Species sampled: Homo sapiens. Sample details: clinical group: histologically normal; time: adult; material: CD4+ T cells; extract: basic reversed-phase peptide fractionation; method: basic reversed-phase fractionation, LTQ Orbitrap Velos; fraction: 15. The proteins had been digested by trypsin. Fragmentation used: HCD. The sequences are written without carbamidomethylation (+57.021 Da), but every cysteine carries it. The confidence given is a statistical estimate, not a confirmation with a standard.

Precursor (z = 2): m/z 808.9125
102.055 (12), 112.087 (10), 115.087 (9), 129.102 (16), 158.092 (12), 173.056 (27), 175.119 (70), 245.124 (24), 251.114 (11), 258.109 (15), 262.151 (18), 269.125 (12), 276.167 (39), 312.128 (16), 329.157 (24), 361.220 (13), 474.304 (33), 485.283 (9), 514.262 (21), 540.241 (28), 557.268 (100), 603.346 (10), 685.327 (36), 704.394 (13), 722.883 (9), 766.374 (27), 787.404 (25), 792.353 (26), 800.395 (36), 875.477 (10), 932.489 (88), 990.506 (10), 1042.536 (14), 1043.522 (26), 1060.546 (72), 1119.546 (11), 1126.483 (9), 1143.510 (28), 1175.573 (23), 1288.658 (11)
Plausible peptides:
1) (+43.01)-ERLDQPMTEIVSR - 0.99
Chemical formula: C66H113N21O24S; Mass error: +7.2 ppm; Matched intensity: 76%; Bonds covered: 11 of 12; Measured neutral mass: 1615.810 Da
Peak assignments: 557.268 = b4 | 932.489 = y8 | 1060.546 = y9 | 175.119 = y1 | 685.327 = b5 | 800.395 = parent-NH3 2+ | 474.304 = y4 | 1143.510 = b9 | 540.241 = b4-NH3 | 173.056 = b1 | 1043.522 = y9-NH3 | 329.157 = b2 | 245.124 = y2-NH3 | 1175.573 = y10 | 262.151 = y2 | 312.128 = b2-NH3 | 1042.536 = y9-H2O | 704.394 = y6 | 361.220 = y3 | 102.055 = imm E | 158.092 = y1-NH3 | 1288.658 = y11 | 112.087 = imm R-NH3 | 603.346 = y5 | 1126.483 = b9-NH3 | 722.883 = y12 2+